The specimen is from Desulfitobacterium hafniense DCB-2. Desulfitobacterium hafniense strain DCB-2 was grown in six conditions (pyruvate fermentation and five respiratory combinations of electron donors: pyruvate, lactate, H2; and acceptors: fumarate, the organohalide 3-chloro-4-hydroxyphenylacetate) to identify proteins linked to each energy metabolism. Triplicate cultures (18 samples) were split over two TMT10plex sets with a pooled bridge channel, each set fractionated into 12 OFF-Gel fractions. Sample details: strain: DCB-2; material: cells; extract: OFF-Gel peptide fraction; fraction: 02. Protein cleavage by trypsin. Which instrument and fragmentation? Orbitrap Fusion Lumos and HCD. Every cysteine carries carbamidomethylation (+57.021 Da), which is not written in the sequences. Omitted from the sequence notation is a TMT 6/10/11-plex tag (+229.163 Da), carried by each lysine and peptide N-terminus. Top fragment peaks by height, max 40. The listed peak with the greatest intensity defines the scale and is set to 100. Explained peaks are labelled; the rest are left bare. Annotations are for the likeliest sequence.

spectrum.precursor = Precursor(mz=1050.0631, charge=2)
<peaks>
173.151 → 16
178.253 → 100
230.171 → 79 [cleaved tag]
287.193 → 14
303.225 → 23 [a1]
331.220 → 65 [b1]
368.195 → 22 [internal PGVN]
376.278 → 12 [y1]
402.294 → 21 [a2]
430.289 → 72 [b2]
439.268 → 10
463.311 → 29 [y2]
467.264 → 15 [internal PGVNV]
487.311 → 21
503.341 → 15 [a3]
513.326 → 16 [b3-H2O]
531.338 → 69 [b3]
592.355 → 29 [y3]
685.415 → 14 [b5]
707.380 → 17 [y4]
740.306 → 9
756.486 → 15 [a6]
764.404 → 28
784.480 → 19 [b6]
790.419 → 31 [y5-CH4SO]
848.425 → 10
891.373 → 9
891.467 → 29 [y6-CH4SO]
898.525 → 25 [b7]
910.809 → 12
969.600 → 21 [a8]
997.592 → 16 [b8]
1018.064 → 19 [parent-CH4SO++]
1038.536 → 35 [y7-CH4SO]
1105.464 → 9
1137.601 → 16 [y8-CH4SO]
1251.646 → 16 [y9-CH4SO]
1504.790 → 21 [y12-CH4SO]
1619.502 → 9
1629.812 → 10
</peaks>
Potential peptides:
#1 TVTPGVNVFTM(+15.99)DESK - 99%
Formula: C86[13C]8H153N19[15N]2O30S; Theoretical neutral mass: 2098.1022 Da; Cleavages seen: 11 of 14; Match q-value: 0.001; Protein: Meso-diaminopimelate D-dehydrogenase (Dhaf_0187, B8FZH2); Position in protein: 44-58; Order not fixed by the main ion series: P4-G5, F9-M11